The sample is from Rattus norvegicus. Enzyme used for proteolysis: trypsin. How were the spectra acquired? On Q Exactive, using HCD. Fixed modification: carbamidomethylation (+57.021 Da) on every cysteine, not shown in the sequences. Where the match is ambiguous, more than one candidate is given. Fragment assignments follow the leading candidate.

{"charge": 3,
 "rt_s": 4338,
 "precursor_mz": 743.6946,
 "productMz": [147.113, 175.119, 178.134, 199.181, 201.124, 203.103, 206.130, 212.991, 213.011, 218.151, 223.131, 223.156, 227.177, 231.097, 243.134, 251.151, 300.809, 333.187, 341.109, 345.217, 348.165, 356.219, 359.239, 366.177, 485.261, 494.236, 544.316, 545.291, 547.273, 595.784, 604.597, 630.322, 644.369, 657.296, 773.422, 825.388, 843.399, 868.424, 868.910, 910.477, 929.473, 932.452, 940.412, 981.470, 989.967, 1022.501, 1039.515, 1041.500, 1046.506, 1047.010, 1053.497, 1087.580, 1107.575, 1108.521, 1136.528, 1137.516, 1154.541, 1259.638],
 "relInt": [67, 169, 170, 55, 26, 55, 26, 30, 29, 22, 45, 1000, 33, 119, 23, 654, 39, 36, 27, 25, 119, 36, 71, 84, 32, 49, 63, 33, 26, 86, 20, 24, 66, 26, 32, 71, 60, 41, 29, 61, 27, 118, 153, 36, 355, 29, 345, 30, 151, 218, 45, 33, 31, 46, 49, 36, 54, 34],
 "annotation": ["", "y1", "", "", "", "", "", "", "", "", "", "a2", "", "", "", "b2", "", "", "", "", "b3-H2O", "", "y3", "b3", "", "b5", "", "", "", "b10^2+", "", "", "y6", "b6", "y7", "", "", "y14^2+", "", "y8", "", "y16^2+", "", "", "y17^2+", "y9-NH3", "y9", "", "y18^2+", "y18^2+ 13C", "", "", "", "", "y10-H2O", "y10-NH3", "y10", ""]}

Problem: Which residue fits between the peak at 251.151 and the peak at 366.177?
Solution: Delta = 115.026; match: aspartate (D) (residue mass 115.027).

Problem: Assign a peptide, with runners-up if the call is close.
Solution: HIDGAYVYRN[+0.9840]EHEVGEAIR (high, 98%)